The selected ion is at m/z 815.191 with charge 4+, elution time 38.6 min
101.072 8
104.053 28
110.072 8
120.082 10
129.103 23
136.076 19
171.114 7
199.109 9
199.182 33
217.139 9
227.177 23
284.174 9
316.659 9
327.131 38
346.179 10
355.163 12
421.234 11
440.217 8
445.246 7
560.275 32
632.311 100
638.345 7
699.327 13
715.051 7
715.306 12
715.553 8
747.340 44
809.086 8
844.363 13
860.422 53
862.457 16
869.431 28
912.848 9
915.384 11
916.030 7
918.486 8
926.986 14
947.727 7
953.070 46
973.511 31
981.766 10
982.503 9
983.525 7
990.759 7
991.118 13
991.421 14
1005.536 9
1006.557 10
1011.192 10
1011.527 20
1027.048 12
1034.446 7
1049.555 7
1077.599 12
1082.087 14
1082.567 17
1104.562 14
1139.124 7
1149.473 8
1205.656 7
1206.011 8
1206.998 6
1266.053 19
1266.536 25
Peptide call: IILVDHSDLAQSLENLSKGELIGIYDHHK
Certainty: very strong
Cleavages seen: 14 of 28
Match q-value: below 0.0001
Order not shown by the fragments: V4-L9, N15-E20, G23-I24, Y25-D26, H28-K29
Identified fragments:
101.072 8 Q immonium
104.053 28 ?
110.072 8 H immonium
120.082 10 ?
129.103 23 y1-H2O+
136.076 19 Y immonium
171.114 7 ?
199.109 9 ?
199.182 33 a2+
217.139 9 ?
227.177 23 b2+
284.174 9 y2+
316.659 9 ?
327.131 38 ?
346.179 10 ?
355.163 12 ?
421.234 11 y3+
440.217 8 ?
445.246 7 ?
560.275 32 ?
632.311 100 ?
638.345 7 b12-NH3++
699.327 13 y5+
715.051 7 ?
715.306 12 ?
715.553 8 ?
747.340 44 ?
809.086 8 ?
844.363 13 ?
860.422 53 ?
862.457 16 y15++
869.431 28 y7+
912.848 9 ?
915.384 11 ?
916.030 7 ?
918.486 8 y16-NH3++
926.986 14 y16++
947.727 7 ?
953.070 46 ?
973.511 31 y26+++
981.766 10 ?
982.503 9 y8+
983.525 7 y17++
990.759 7 ?
991.118 13 ?
991.421 14 ?
1005.536 9 ?
1006.557 10 b9+
1011.192 10 y27+++
1011.527 20 y27+++ isotope
1027.048 12 y18++
1034.446 7 ?
1049.555 7 ?
1077.599 12 b10+
1082.087 14 b20++
1082.567 17 y19-NH3++
1104.562 14 ?
1139.124 7 ?
1149.473 8 ?
1205.656 7 b11+
1206.011 8 ?
1206.998 6 ?
1266.053 19 ?
1266.536 25 ?

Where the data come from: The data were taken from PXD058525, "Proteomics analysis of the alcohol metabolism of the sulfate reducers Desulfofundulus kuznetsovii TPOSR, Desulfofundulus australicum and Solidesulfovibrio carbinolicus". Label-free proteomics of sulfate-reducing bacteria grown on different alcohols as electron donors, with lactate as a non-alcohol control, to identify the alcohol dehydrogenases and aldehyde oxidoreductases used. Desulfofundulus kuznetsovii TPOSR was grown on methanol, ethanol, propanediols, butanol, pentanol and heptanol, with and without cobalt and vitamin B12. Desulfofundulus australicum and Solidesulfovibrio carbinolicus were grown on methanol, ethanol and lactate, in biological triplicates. Experimental condition: material: cells; genotype: wild type; treatment: electron donor: ethanol; dose: 20 mM; medium: sulfate basal medium with cobalt and vitamin B12; time: mid-exponential phase. The sample was digested using trypsin. Which instrument and fragmentation? Orbitrap Exploris 480 and HCD.